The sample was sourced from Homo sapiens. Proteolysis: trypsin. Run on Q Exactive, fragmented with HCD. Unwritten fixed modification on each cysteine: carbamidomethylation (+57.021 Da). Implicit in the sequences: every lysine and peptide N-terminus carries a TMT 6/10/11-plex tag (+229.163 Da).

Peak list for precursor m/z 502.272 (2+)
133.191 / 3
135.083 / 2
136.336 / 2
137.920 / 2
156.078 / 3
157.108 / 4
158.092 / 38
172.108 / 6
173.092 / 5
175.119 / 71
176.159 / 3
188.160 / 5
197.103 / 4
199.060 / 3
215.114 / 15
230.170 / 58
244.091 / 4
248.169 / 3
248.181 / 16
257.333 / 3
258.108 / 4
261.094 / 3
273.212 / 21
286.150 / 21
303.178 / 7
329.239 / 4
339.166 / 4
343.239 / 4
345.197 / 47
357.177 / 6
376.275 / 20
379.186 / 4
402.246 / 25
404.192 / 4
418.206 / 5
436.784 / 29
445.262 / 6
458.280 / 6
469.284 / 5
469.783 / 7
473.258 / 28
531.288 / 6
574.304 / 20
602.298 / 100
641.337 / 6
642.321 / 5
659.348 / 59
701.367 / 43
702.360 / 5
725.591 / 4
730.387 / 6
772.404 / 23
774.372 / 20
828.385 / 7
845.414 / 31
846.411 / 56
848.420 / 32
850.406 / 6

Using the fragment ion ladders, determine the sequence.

Converting the precursor at m/z 502.272 (2+) to neutral mass gives 1002.529 Da.

y series, C-terminal end first, starting from the mass of water plus a proton (19.018):
y1 175.119: +156.101 = R
y? 303.178: +128.059 = a gap, perhaps Q, or A + G
y? 402.246: +99.068 = V
y? 531.288: +129.042 = E
y? 659.348: +128.060 = Q
Intact peptide (MH+) less the final y ion: 344.19 = D with the terminal +229.16

Reading the b ions from the N-terminus, with a proton (1.007) as the start:
b1 345.197: +344.190 = D with the terminal +229.16
b2 473.258: +128.061 = Q
b3 602.298: +129.040 = E
b4 701.367: +99.069 = V
b5 772.404: +71.037 = A
Whole peptide (MH+, less water) minus the last b ion: 213.12 = a gap, perhaps G + R, or N + V

Between the cleavages of b 772.404 and y 175.119, by the precursor mass: 57.02 = G

The assignment is DQEVAGR, and calculation gives its mass as 1002.530 Da.

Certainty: very high, 99%
Annotation:
602.30: b3
175.12: y1
659.35: y6
230.17: whole tag
345.20: b1
701.37: b4
158.09: y1-NH3
473.26: b2
402.25: y4
772.40: b5
286.15: y3-NH3
574.30: a3
215.11: y2-NH3
303.18: y3
445.26: a2
531.29: y5
357.18: QEV internal
641.34: y6-H2O
642.32: y6-NH3
339.17: QEV-H2O internal
258.11: QE internal
157.11: y1-H2O